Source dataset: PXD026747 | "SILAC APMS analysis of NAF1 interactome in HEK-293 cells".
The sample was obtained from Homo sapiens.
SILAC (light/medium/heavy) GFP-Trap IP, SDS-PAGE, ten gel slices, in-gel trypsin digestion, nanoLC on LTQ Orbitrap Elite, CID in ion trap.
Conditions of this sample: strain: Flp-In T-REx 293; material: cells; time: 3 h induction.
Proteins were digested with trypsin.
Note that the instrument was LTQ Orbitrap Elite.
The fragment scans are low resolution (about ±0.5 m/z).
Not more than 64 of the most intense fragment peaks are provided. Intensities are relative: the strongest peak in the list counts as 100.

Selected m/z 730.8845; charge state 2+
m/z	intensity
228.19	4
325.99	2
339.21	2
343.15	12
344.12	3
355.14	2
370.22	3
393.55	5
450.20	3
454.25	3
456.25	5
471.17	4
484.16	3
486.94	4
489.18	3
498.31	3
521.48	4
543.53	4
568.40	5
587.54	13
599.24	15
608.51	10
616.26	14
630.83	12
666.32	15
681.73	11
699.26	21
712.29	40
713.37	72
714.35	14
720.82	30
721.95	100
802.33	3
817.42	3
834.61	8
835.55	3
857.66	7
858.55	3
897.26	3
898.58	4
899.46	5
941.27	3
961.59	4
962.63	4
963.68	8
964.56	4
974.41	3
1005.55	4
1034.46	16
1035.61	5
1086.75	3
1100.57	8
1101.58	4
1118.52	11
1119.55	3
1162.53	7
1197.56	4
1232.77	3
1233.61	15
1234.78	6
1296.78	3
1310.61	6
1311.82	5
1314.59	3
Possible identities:
- VQAQAEQGQQELK(+4.03): 0.99
Molecular formula: C60H97[2H]4N19O23
Monoisotopic mass: 1459.7569 Da
Cleavages seen: 9 of 12
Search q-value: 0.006
Protein: Kinesin-like protein KIFC1 (KIFC1, Q9BW19)
Location: 195-207
Protein's organism: Homo sapiens
Order taken from the database: Q7-Q9, Q10-E11
Fragment ions: 721.95 [parent-H2O++]; 1034.46 [y9]; 599.24 [a6]; 1233.61 [y11]; 681.73 [y12++]; 608.51 [y11-H2O++]; 963.68 [y8]; 834.61 [y7]; 1162.53 [y10]; 1234.78 [y11 isotope]; 1310.61 [b12]; 1035.61 [y9 isotope]; 521.48 [y4]; 964.56 [y8 isotope]; 1197.56 [b11]; 228.19 [b2]; 498.31 [b5]; 817.42 [y7-NH3]; 835.55 [y7 isotope]